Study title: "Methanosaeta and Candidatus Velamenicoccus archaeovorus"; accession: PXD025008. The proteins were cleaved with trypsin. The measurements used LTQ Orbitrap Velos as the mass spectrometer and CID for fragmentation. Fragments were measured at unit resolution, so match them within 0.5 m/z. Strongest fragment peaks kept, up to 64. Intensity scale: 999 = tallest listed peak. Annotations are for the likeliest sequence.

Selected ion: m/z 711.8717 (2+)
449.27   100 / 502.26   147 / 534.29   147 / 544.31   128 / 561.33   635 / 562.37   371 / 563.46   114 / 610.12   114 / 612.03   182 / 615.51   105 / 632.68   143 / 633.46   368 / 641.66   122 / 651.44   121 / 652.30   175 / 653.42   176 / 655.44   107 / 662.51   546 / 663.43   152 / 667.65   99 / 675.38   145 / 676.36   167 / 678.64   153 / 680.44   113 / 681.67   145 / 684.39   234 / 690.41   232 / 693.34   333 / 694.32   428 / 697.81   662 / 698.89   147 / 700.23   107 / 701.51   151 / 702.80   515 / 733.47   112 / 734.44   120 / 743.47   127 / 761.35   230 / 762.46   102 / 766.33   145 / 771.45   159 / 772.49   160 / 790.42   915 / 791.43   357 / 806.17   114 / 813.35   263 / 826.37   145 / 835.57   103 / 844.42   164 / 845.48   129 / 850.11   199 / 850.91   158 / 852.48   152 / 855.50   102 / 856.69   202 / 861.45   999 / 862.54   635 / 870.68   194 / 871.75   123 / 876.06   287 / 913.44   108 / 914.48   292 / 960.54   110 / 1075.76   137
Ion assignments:
- 561.33: y5
- 662.51: y6
- 733.47: y7
- 790.42: y8
- 861.45: y9
- 960.54: y10
- 1075.76: y11
- 612.03: y12++
- 633.46: b6
- 690.41: b7
- 761.35: b8
- 615.51: b6-H2O
- 743.47: b8-H2O
- 534.29: a5
- 544.31: b5-H2O or y5-NH3
- 844.42: b9-H2O or y9-NH3
- 702.80: precursor-H2O++
- 663.43: y6 M+1
- 762.46: b8 M+1
- 791.43: y8 M+1
Candidate sequences:
  LSFDVAGATPFAAR: near certain
PTMs: none | Intensity explained: 43% | Backbone bonds with an ion: 8 of 13 | Measured neutral mass: 1421.729 Da